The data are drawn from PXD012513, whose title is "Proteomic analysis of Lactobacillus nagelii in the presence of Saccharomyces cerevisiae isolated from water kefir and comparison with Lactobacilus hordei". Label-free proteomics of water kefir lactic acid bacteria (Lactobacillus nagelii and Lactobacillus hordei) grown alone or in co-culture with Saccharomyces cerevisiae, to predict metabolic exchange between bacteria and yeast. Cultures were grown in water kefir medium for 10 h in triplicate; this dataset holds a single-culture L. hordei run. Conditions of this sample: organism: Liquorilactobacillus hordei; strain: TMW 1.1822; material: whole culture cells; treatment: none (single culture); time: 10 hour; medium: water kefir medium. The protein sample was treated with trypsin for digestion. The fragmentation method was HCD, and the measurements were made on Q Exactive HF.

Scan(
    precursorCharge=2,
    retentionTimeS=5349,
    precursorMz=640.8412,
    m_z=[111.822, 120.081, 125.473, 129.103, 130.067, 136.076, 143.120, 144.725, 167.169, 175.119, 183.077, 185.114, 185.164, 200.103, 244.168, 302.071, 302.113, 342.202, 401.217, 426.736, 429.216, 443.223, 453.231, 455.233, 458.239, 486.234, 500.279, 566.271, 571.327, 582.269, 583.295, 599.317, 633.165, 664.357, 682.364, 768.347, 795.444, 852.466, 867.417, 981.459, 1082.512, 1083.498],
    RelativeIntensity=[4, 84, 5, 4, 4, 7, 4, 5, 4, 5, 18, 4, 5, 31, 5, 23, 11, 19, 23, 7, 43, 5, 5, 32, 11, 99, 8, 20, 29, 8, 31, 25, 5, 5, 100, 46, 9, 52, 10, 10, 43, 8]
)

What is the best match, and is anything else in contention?
[Gln->pyro-Glu]-QGLFGIVQGGGHK, 0.99

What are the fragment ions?
120.081 (imm(F)), 129.103 (y(1)-H2O), 401.217 (a(4)), 426.736 (y(9)^2+), 429.216 (b(4)), 455.233 (y(5)), 458.239 (a(5)), 486.234 (b(5)), 500.279 (y(10)^2+), 566.271 (y(6)-NH3), 571.327 (a(6)), 583.295 (y(6)), 599.317 (b(6)), 682.364 (y(7)), 795.444 (y(8)), 852.466 (y(9))

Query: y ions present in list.
y5, y6, y7, y8, y9 and y10.

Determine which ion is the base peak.
The identity of the m/z 682.364 peak is y(7): the last 7 residues (VQGGGHK), charge 1+.